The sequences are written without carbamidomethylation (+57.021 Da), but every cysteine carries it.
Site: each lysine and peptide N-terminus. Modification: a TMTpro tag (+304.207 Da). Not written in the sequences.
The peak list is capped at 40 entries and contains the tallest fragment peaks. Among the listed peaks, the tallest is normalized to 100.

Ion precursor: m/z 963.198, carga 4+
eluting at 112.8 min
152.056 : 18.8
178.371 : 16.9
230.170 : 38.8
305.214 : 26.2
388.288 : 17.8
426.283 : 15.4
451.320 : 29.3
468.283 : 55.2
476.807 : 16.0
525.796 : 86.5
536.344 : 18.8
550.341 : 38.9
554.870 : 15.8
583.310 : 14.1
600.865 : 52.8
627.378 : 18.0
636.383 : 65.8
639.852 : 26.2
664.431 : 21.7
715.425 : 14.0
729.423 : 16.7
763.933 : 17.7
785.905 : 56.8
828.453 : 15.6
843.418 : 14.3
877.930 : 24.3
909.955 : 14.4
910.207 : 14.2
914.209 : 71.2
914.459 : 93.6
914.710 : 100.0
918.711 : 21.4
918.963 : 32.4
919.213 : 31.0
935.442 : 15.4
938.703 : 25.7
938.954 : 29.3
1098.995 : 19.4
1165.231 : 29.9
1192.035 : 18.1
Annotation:
451.320 → y1 +K
664.431 → y3 +VN
468.283 → y5++ +RD
525.796 → y6++ +D
583.310 → y7++ +D
639.852 → y8++ +I
785.905 → y10++ +YE
843.418 → y11++ +D
426.283 → b2++ +KN
476.807 → b3++ +T
550.341 → b4++ +F
600.865 → b5++ +T
636.383 → b6++ +A
729.423 → b7++ +W
877.930 → y12-H3PO4++
935.442 → y13-H3PO4++
627.378 → b6-H2O++
763.933 → b8-H3PO4++
828.453 → b9-H3PO4++
938.703 → p-H3PO4++++
305.214 → tag ion
938.954 → p-H3PO4++++ isotope
Best candidate: KNTFTAWS[Phospho]EEDS[Phospho]DYEIDDRDVNK (secure, 99%)
Elemental formula: C142[13C]21H250N34[15N]6O62P2 | Calculated monoisotopic mass: 3848.7641 Da | Cleavages seen: 14 of 22 | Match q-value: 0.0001 | Stretches of unproven order: K1-N2, S8-S12, Y14-E15, R19-D20, V21-N22

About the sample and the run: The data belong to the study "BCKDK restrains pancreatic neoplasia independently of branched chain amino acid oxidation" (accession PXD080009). The sample derives from Mus musculus. Pancreas ground under liquid nitrogen, lysed with SDC, S-trap tryptic digestion, TMTpro 16-plex labelling, Fe-NTA phosphopeptide enrichment, nanoLC Orbitrap Fusion Lumos with FAIMS, DDA hrMS2. Experimental condition: material: pancreas tissue; extract: phosphopeptide enrichment (Fe-NTA). The digestion used trypsin. The fragmentation method was HCD, and the measurements were made on Orbitrap Fusion Lumos.